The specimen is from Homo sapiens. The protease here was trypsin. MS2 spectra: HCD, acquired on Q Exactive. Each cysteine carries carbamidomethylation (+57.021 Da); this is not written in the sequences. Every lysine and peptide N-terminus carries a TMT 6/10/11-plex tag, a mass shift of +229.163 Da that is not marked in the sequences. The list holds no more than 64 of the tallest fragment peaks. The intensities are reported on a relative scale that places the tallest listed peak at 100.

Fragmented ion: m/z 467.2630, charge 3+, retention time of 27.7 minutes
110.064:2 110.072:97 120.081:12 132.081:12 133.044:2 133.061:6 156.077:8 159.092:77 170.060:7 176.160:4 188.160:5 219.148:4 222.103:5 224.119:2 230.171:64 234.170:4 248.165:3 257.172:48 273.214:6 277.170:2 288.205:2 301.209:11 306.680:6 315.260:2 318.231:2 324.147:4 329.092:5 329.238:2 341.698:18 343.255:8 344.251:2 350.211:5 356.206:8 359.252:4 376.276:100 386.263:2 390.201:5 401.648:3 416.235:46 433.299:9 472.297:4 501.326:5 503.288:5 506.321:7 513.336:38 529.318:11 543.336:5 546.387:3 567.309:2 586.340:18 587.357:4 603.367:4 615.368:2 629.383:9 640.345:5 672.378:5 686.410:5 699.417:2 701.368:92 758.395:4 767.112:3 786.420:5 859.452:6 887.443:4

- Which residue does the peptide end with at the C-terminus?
  Residue: lysine (K).

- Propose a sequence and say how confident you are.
  - ADLGDWHK, 99%

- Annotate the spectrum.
  376.276,y1
110.072,immonium H
701.368,b5
159.092,immonium W
230.171,whole tag
257.172,y2++
416.235,b2
513.336,y2
341.698,y3-NH3++
586.340,b4
529.318,b3
301.209,b1
859.452,a6
273.214,a1
350.211,y3++
501.326,a3
324.147,internal WH
359.252,y1-NH3
887.443,b6
699.417,y3

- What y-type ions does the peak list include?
  y1, y2 and y3.

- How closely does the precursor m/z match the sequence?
  Against the calculated m/z of 467.2627, the error is +0.7 ppm.

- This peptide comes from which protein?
  Titin (TTN, Q8WZ42), residues 29222 to 29229.